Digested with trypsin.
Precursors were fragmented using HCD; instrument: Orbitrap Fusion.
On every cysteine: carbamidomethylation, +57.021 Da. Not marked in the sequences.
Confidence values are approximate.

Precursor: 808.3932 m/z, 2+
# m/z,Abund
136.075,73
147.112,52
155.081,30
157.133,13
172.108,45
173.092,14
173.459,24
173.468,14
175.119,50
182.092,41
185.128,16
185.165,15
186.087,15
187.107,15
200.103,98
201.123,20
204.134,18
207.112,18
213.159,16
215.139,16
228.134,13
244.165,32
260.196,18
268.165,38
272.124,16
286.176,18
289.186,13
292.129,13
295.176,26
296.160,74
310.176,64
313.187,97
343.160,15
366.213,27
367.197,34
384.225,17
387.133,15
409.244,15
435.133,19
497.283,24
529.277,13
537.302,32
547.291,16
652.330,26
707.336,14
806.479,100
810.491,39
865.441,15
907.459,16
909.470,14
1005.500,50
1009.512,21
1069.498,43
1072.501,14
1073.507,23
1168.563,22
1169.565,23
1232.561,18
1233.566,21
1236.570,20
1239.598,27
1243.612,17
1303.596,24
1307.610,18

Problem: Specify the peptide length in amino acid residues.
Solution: The peptide is 14 residues long.

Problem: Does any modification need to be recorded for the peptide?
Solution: Yes, as follows: oxidation on M7.

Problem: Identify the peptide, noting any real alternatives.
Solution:
1. QAIAYGM[Oxidation]NVDQVYK - 99%

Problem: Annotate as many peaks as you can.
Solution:
  147.112 y1
  310.176 y2
  409.244 y3
  537.302 y4
  652.330 y5
  865.441 y7
  1069.498 y9
  1232.561 y10
  1303.596 y11
  200.103 b2
  313.187 b3
  384.225 b4
  547.291 b5
  1005.500 y9-64
  1168.563 y10-64
  1239.598 y11-64
  182.092 b2-18
  295.176 b3-18
  296.160 b3-17
  366.213 b4-18
  367.197 b4-17
  529.277 b5-18
  172.108 a2
  157.133 internal AI-28
  185.128 internal AI
  228.134 internal QV
  292.129 internal AYG
  343.160 internal VDQ
  136.075 imm. Y
  1169.565 y10-64+i
  1233.566 y10+i

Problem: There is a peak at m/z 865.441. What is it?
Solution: m/z 865.441 is y7: the last 7 residues (NVDQVYK), charge 1+.

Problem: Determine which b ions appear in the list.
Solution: b2, b3, b4 and b5.

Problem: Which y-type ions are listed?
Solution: y1, y2, y3, y4, y5, y7, y9, y10 and y11.